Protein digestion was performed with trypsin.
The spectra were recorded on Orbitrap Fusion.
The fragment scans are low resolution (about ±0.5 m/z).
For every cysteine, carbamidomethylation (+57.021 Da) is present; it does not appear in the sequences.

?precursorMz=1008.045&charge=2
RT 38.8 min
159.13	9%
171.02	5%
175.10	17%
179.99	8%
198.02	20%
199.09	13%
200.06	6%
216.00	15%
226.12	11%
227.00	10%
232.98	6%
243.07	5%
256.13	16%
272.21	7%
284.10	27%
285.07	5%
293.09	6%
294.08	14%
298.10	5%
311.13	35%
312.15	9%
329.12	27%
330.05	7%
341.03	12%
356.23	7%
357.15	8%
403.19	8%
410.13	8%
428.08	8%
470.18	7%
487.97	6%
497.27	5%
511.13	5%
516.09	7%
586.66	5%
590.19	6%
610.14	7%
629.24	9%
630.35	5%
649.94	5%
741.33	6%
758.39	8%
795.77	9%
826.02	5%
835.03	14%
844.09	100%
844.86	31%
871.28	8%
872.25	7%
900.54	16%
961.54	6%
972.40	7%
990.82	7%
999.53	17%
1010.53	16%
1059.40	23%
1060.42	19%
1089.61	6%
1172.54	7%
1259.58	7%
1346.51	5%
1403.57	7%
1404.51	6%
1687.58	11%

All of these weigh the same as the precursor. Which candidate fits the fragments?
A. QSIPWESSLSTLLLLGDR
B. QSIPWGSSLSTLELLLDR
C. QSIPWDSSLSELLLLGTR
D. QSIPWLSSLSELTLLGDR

Answer B: QSIPWGSSLSTLELLLDR. The counts of b and y ions that match are 8 for A, 18 for B, 7 for C and 7 for D.

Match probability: 99%
Assignments: 159.13 imm. W, 175.10 y1, 198.02 b2-18, 216.00 b2, 311.13 b3-18, 329.12 b3, 403.19 y3, 516.09 y4, 629.24 y5, 741.33 y6-17, 758.39 y6, 795.77 y14(2+), 835.03 y15-18(2+), 844.09 y15(2+), 871.28 y7, 900.54 y16(2+), 972.40 y8, 1059.40 y9, 1060.42 y9+i, 1172.54 y10, 1259.58 y11, 1346.51 y12, 1403.57 y13, 1404.51 y13+i